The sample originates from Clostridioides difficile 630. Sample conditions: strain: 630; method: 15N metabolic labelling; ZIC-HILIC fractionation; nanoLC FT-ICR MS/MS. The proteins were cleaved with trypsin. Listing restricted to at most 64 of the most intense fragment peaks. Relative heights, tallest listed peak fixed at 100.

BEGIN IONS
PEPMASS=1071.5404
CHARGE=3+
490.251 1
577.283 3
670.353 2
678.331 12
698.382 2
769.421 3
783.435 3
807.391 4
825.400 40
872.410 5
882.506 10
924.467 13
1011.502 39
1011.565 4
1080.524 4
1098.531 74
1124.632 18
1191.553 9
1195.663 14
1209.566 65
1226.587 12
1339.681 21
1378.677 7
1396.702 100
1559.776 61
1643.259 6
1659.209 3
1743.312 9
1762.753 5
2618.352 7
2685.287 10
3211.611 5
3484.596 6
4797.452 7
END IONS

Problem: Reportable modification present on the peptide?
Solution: No, none to report.

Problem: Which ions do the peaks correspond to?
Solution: y4 490.25; y5 577.28; y6 678.33; b6 698.38; b7 769.42; y7-H2O 807.39; y7 825.40; b8 882.51; y8 924.47; y9 1011.50; y10-H2O 1080.52; y10 1098.53; b10 1124.63; b11 1195.66; y11-NH3 1209.57; y11 1226.59; y12 1339.68; y13-H2O 1378.68; y13 1396.70; y14 1559.78

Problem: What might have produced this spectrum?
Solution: VKDINQAIEIANQSEYGLQSSVFTSDIDK (confidence 0.99)

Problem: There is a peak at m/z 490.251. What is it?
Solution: m/z: 490.251 | Ion: y4 | Description: the last 4 residues (DIDK), charge 1+

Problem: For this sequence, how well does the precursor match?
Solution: We calculate m/z 1071.5368, so the error is +3.4 ppm.